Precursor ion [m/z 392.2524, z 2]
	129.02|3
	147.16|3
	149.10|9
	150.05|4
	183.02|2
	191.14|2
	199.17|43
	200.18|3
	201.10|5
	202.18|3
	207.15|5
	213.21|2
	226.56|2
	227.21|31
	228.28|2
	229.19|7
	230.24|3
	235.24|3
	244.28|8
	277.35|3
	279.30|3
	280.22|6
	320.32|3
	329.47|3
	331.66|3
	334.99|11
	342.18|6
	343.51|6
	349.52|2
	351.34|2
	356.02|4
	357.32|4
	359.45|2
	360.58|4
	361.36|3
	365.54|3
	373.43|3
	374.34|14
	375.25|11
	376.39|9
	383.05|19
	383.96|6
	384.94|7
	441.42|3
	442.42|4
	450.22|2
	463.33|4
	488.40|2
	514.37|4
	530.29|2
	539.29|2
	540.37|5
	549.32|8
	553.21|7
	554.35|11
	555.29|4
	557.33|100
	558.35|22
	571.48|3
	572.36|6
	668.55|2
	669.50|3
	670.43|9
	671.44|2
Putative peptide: LIDVVPK, confident, 99%
Chemical formula: C37H66N8O10
Calculated monoisotopic mass: 782.4902 Da
Bond coverage: 5 of 6
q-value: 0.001
Measured neutral mass: 782.490 Da
Order not fixed by the main ion series: none
Ions assigned: 147.16 y1 | 199.17 a2 | 227.21 b2 | 244.28 y2 | 342.18 b3 | 383.05 precursor-H2O++ | 442.42 y4 | 557.33 y5 | 558.35 y5 13C | 670.43 y6 | 671.44 y6 13C

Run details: Species listed for the study: Bathymodiolus thermophilus and Bathymodiolus azoricus. Experimental condition: material: gill tissue. Digestion was done with trypsin. The fragment scans are low resolution (about ±0.5 m/z).